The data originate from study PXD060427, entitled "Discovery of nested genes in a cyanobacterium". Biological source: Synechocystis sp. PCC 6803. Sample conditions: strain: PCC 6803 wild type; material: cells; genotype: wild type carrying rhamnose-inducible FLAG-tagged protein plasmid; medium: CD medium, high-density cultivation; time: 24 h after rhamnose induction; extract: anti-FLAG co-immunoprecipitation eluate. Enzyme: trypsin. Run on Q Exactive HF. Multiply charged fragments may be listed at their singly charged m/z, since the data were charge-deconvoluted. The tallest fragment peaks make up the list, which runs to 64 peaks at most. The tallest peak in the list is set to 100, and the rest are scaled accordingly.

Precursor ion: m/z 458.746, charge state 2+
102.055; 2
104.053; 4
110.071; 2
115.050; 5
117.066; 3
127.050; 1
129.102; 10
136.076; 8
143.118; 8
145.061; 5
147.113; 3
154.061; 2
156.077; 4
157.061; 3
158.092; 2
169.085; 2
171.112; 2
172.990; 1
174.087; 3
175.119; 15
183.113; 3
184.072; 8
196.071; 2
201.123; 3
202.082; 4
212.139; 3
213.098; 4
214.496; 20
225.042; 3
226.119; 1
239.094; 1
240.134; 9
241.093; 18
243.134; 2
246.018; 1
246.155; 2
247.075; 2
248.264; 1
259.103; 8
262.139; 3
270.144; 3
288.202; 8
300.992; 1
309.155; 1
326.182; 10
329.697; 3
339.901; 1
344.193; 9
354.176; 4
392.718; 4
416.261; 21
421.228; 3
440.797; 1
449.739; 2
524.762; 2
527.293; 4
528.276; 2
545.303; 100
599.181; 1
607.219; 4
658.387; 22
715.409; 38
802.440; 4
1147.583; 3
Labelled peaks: [(175.119, "y1+ +R"), (288.202, "y2+ +L"), (416.261, "y3+ +Q"), (545.303, "y4+ +E"), (658.387, "y5+ +I"), (329.697, "y5++"), (715.409, "y6+ +G"), (802.440, "y7+ +S"), (115.050, "b2+ +GG"), (202.082, "b3+ +S"), (259.103, "b4+ +G"), (158.092, "y1-NH3+"), (527.293, "y4-H2O+"), (528.276, "y4-NH3+"), (392.718, "y7-H2O++"), (421.228, "y8-H2O++"), (184.072, "b3-H2O+"), (241.093, "b4-H2O+"), (354.176, "b5-H2O+"), (174.087, "a3+"), (449.739, "prec-H2O++"), (117.066, "GS-CO internal"), (127.050, "GS-H2O internal"), (143.118, "GI-CO internal"), (145.061, "GS internal"), (171.112, "GI internal"), (243.134, "IE internal"), (102.055, "E immonium")]
Candidate: GGSGIEQLR - 99%
Modified residues: none
Formula: C37H65N13O14
Bonds covered: 7 of 8
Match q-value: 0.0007
Species: Synechocystis sp.
Observed mass: 915.477 Da
Residues the ladder does not order: none